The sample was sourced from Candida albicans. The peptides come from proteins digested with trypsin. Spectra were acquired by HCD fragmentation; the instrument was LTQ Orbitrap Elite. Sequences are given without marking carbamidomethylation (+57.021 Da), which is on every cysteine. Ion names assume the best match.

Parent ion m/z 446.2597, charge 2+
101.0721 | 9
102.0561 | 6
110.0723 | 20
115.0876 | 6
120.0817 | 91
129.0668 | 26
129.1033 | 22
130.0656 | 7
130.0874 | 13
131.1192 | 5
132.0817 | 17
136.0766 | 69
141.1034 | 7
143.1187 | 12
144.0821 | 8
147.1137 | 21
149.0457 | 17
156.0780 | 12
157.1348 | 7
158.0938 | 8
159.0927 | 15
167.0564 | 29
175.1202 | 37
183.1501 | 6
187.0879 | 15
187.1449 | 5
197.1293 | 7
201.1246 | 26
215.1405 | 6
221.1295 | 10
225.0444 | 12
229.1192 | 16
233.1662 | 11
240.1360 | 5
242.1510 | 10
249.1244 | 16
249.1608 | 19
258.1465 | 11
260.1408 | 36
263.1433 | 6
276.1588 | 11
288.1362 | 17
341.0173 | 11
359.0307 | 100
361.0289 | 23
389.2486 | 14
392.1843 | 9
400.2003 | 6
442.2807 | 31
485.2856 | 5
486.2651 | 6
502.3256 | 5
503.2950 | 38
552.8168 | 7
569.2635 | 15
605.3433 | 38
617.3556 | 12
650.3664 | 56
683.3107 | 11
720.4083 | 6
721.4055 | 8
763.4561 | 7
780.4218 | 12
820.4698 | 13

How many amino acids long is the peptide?
8 amino acid residues.

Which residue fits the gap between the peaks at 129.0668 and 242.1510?
The separation is 113.0842, consistent with leucine or isoleucine (L/I) at residue mass 113.0841.

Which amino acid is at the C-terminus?
Residue: arginine (R).

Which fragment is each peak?
y1 = 175.1202, y3 = 389.2486, y4 = 503.2950, y5 = 650.3664, y6 = 763.4561, y7 = 820.4698, b2 = 129.0668, b3 = 242.1510, y1-NH3 = 158.0938, y4-H2O = 485.2856, y4-NH3 = 486.2651, a2 = 101.0721, imm(F) = 120.0817

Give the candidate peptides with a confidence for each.
AGLFNTLR
Confidence in the match: 99%
Next best: none
Further peaks fit a co-eluting peptide: LYDILEK [z=2] - y1 = 147.1137, y2 = 276.1588, b3 = 392.1843, y4 = 502.3256, y5 = 617.3556, y6 = 780.4218